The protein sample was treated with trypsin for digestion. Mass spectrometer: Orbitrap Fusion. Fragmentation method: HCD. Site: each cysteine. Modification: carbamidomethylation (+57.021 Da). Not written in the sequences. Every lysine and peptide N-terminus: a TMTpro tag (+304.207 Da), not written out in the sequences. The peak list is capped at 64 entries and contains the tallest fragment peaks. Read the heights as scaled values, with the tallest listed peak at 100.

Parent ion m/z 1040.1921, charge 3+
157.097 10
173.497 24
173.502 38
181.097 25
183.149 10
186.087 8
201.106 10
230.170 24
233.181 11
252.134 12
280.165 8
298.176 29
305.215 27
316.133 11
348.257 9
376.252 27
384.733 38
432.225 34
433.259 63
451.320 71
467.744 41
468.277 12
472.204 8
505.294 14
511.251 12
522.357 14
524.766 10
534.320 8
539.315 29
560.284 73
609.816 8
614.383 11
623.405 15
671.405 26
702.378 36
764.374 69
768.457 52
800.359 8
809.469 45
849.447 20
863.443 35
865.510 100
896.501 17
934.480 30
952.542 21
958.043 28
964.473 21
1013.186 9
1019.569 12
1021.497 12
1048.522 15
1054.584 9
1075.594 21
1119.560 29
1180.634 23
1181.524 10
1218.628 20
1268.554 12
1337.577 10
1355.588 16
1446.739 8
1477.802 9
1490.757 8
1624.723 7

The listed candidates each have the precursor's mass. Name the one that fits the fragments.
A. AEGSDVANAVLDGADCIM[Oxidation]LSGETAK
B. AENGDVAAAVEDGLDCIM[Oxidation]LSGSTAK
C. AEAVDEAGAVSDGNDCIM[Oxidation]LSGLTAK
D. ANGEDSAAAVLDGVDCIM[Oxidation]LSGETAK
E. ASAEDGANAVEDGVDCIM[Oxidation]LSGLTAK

A. A count of matched b and y ions gives 14 for A, 5 for B, 5 for C, 7 for D and 5 for E.

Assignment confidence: 99%
Fragment matches:
- whole tag, 305.215
- a1, 348.257
- b1, 376.252
- y1, 451.320
- b2, 505.294
- y2, 522.357
- a3, 534.320
- y3, 623.405
- b5, 764.374
- y5, 809.469
- b6, 863.443
- y6, 896.501
- b7, 934.480
- b8, 1048.522
- b9, 1119.560
- b10, 1218.628
- b12, 1446.739